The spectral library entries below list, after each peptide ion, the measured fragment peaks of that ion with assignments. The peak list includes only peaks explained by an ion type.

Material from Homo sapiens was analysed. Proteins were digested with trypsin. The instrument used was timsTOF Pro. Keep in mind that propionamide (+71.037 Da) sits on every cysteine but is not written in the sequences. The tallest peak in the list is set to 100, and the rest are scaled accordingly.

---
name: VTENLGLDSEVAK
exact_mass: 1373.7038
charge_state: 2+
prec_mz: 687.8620
peakList:
- [299.207, 15.8, "y3-18"]
- [444.207, 12.8, "b4"]
- [458.227, 11.8, "int TENL"]
- [515.284, 21.8, "y5-18"]
- [533.295, 17.2, "y5"]
- [557.300, 11.3, "b5"]
- [629.816, 9.0, "y12-17^2+"]
- [648.322, 17.8, "y6"]
- [761.408, 12.1, "y7"]
- [818.428, 100.0, "y8"]
- [931.513, 12.0, "y9"]
- [932.514, 12.4, "y9 isotope"]
- [1045.558, 17.6, "y10"]
How sure: high, 99%

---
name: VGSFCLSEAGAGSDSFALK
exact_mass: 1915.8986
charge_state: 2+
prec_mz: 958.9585
peakList:
- [331.234, 8.9, "y3"]
- [373.185, 10.4, "b4-18"]
- [565.241, 21.8, "b5"]
- [565.334, 10.4, "y5"]
- [660.322, 21.6, "b6-18"]
- [678.328, 21.9, "b6"]
- [680.364, 9.7, "y6"]
- [767.390, 8.9, "y7"]
- [824.413, 31.3, "y8"]
- [877.426, 7.3, "y9-18"]
- [880.921, 8.6, "y17^2+"]
- [894.406, 18.1, "b8"]
- [895.458, 9.6, "y9"]
- [949.948, 16.3, "precursor-18^2+"]
- [950.438, 7.9, "precursor-17^2+"]
- [950.456, 22.3, "precursor-18^2+ isotope"]
- [952.480, 100.0, "y10"]
- [1023.505, 55.4, "y11"]
- [1152.550, 10.8, "y12"]
- [1221.577, 6.9, "y13-18"]
- [1239.583, 59.7, "y13"]
- [1352.674, 9.4, "y14"]
How sure: high, 99%

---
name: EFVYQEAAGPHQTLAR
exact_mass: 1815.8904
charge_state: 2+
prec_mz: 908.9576
peakList:
- [249.123, 18.1, "a2"]
- [277.115, 16.0, "b2"]
- [442.273, 12.0, "y4-18"]
- [460.293, 45.7, "y4"]
- [511.285, 12.1, "y10^2+"]
- [539.259, 17.4, "b4"]
- [588.345, 19.3, "y5"]
- [639.837, 27.6, "y12^2+"]
- [640.334, 29.7, "y12^2+ isotope"]
- [721.365, 52.0, "y13^2+"]
- [770.894, 39.4, "y14^2+"]
- [796.345, 30.1, "b6"]
- [822.467, 14.7, "y7"]
- [879.481, 100.0, "y8"]
- [899.945, 69.5, "precursor-18^2+"]
- [950.514, 71.8, "y9"]
- [1021.550, 37.8, "y10"]
- [1150.594, 29.8, "y11"]
- [1278.653, 34.2, "y12"]
How sure: high, 99%